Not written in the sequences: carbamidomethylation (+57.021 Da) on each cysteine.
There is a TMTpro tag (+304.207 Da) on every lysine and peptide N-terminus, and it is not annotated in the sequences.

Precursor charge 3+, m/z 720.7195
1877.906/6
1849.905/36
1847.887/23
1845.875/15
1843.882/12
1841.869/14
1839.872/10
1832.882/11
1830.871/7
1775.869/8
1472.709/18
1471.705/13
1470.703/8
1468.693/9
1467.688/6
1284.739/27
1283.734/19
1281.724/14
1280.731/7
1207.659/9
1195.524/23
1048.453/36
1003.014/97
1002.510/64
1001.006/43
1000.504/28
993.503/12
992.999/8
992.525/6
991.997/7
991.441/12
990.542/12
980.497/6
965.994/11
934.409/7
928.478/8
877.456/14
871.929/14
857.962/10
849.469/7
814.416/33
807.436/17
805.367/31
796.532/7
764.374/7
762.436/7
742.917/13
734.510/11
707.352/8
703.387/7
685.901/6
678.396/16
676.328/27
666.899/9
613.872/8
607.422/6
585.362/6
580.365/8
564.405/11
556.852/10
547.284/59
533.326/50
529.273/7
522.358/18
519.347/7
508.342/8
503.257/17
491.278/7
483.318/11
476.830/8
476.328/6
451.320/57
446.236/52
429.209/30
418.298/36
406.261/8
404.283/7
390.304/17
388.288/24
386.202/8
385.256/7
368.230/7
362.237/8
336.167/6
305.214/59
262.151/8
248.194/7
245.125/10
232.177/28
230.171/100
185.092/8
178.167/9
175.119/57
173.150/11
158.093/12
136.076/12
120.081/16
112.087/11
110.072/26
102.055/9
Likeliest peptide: LDKFGGEEETPSSR
Posterior probability: 0.99
PTMs: only the fixed ones; Mass error: +0.5 ppm; Cleavages seen: 12 of 13; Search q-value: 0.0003; Observed mass: 2159.137 Da; Residues the ladder does not order: P11-S12
Fragment assignments: 175.119: y1 | 262.151: y2 | 446.236: y4 | 547.284: y5 | 676.328: y6 | 805.367: y7 | 934.409: y8 | 991.441: y9 | 1048.453: y10 | 1195.524: y11 | 814.416: y12^2 | 871.929: y13^2 | 418.298: b1 | 533.326: b2 | 483.318: b3^2 | 556.852: b4^2 | 585.362: b5^2 | 613.872: b6^2 | 678.396: b7^2 | 742.917: b8^2 | 807.436: b9^2 | 857.962: b10^2 | 158.093: y1-17 | 245.125: y2-17 | 429.209: y4-17 | 529.273: y5-18 | 390.304: a1 | 102.055: imm(E) | 112.087: imm(R-17) | 120.081: imm(F) | 305.214: tag ion
Likely co-fragmented peptide: GESEGLLK, charge 2, m/z 720.93; its peaks: 451.320: y1 | 491.278: b2 | 564.405: y2 | 707.352: b4 | 734.510: y4 | 764.374: b5 | 877.456: b6 | 990.542: b7

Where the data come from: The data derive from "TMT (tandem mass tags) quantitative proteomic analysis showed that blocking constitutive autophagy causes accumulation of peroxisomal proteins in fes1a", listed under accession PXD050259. Source organism: Arabidopsis thaliana. The sample: material: seedlings; medium: MS solid medium. The proteins underwent trypsin digestion. Instrument = Q Exactive HF; fragmentation = HCD.